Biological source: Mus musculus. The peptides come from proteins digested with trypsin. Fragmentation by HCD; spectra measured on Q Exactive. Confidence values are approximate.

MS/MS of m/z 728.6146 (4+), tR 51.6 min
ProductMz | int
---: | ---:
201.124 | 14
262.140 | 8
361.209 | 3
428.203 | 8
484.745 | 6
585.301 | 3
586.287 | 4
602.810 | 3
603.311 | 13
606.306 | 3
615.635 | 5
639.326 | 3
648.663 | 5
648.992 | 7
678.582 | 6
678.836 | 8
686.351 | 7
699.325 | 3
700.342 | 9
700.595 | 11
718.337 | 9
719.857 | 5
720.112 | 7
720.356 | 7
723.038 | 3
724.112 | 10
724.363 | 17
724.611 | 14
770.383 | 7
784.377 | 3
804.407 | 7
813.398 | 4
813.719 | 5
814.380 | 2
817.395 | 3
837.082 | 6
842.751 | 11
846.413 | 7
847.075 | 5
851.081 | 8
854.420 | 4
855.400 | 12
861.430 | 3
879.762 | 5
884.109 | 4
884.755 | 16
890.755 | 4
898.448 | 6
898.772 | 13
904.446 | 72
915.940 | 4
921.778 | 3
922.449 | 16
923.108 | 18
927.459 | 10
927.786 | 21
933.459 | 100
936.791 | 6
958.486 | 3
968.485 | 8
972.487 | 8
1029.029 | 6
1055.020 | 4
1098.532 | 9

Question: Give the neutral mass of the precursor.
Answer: Taking the proton mass 1.00728 off the m/z and then multiplying by 4 gives 2910.429 Da.

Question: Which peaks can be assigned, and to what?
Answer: {"201.124": "b2", "262.140": "y2", "361.209": "y3", "428.203": "y7²⁺", "484.745": "y8²⁺", "585.301": "y5-H2O", "586.287": "y5-NH3", "602.810": "y10²⁺", "603.311": "y5", "615.635": "b16³⁺", "648.663": "b17³⁺", "648.992": "b17³⁺ isotope", "678.582": "y23⁴⁺", "678.836": "y23⁴⁺ isotope", "686.351": "b18³⁺", "699.325": "b13-NH3²⁺", "700.342": "y24⁴⁺", "700.595": "y24⁴⁺ isotope", "718.337": "y6", "724.112": "p-H2O⁴⁺", "724.363": "p-NH3⁴⁺", "724.611": "p-NH3⁴⁺ isotope", "770.383": "b20³⁺", "804.407": "y20³⁺", "842.751": "y21³⁺", "851.081": "b22³⁺", "854.420": "b15²⁺", "855.400": "y7", "861.430": "y14²⁺", "884.109": "b23³⁺", "904.446": "y23³⁺", "922.449": "b24³⁺", "933.459": "y24³⁺", "968.485": "y8", "972.487": "b17²⁺", "1029.029": "b18²⁺"}

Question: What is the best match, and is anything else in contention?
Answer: LSGQDVERGTFSHRHHVLHDQNVDK
Probability correct: 99%